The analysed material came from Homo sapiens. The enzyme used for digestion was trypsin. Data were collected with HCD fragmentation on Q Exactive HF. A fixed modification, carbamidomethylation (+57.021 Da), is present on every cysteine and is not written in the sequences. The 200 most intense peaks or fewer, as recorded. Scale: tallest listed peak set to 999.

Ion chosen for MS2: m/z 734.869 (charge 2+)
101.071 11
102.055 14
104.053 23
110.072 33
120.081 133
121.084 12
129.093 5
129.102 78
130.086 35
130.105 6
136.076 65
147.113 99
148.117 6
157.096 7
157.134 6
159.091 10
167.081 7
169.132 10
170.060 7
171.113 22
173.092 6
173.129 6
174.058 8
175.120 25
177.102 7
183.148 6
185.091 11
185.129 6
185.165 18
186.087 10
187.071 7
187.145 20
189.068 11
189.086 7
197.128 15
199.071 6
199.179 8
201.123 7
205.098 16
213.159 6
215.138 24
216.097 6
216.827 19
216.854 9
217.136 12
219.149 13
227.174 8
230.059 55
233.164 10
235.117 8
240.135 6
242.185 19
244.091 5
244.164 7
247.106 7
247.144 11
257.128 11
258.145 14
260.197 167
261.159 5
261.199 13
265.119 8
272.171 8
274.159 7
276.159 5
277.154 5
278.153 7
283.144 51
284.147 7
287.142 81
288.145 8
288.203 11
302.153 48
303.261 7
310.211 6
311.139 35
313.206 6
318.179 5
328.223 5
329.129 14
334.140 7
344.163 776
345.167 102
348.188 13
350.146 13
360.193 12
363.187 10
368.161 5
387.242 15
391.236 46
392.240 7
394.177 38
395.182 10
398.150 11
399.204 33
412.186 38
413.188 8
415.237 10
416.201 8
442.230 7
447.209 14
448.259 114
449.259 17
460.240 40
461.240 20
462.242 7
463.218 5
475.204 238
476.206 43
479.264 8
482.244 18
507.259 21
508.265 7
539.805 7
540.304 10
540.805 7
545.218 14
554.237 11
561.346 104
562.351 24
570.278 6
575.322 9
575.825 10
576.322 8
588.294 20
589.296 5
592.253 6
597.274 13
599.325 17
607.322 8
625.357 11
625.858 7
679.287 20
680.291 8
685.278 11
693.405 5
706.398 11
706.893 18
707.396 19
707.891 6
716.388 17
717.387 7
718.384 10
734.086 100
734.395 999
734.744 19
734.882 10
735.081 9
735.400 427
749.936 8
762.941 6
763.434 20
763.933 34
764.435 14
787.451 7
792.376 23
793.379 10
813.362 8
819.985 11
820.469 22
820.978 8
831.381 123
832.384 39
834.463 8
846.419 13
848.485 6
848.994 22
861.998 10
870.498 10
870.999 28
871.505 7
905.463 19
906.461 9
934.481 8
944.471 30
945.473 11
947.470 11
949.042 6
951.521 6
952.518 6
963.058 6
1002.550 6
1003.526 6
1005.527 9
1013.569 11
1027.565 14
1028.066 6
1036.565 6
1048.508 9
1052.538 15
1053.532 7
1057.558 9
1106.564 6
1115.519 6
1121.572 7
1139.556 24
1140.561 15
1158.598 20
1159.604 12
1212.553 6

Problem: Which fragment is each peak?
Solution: y1 +K 147.113 | y2 +M 278.153 | y4 +FG 482.244 | y5 +D 597.274 | y7 +PH 831.381 | y7 2+ 416.201 | y8 +I 944.471 | y9 +L 1057.558 | y10 +T 1158.598 | b2 +FY 311.139 | b3 +T 412.186 | y1-H2O 129.102 | y1-NH3 130.086 | y7-H2O 813.362 | b3-H2O 394.177 | b4-H2O 507.259 | a2 283.144 | internal TLI-H2O 310.211 | internal TLI 328.223 | internal PHD 350.146 | internal PHDFG 554.237 | internal PHDFGM 685.278 | immonium M 104.053 | immonium H 110.072 | immonium F 120.081 | immonium Y 136.076 | immonium F iso1 121.084 | y1-H2O iso1 130.105 | y1 iso1 148.117 | a2 iso1 284.147 | b3-H2O iso1 395.182 | b3 iso1 413.188 | b4-H2O iso1 508.265 | y7 iso1 832.384 | y8 iso1 945.473 | y10 iso1 1159.604

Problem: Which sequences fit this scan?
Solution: FYTLIPHDFGMK (0.99)